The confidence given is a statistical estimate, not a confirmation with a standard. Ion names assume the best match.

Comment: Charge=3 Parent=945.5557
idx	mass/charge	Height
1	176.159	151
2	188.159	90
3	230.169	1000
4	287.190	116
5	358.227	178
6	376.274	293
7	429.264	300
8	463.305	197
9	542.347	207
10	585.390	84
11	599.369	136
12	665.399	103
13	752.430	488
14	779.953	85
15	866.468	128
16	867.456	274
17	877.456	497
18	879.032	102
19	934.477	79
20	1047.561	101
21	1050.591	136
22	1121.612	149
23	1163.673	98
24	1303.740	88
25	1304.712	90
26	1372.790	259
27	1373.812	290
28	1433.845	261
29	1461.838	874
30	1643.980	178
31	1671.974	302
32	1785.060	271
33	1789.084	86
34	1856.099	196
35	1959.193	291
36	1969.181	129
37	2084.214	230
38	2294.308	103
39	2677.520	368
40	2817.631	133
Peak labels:
y1 +K[TMT6plex] 376.274
y2 +S 463.305
y4 +TT 665.399
y5 +S 752.430
y6 +N 866.468
y8 +AL 1050.591
y9 +L 1163.673
y11 +PI 1373.812
b1 +[TMT6plex]-G 287.190
b2 +A 358.227
b3 +A 429.264
b4 +L 542.347
b5 +G 599.369
b7 +YD 877.456
b8 +G 934.477
b9 +L 1047.561
b11 +GK[TMT6plex] 1461.838
b12^2 +P 779.953
b13 +I 1671.974
b14 +L 1785.060
b15 +A 1856.099
b16 +L 1969.181
a11 1433.845
a13 1643.980
internal GLGK[TMT6plex] 585.390
intact tag 230.169
Assignment: [TMT6plex]-GAALGYDGLGK[TMT6plex]PILALNSTTSK[TMT6plex] (confidence 0.99)
Modifications: a TMT 6/10/11-plex tag on the N-terminus, a TMT 6/10/11-plex tag on K11 and a TMT 6/10/11-plex tag on K22
Matched intensity: 74%
Species: Nematostella vectensis
Residues the ladder does not order: Y6-D7, G10-K11

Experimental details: The biological source of the sample is Nematostella vectensis. Sample conditions: material: decellularized mesoglea (extracellular matrix). The sample was digested using trypsin. The spectra were recorded on Q Exactive.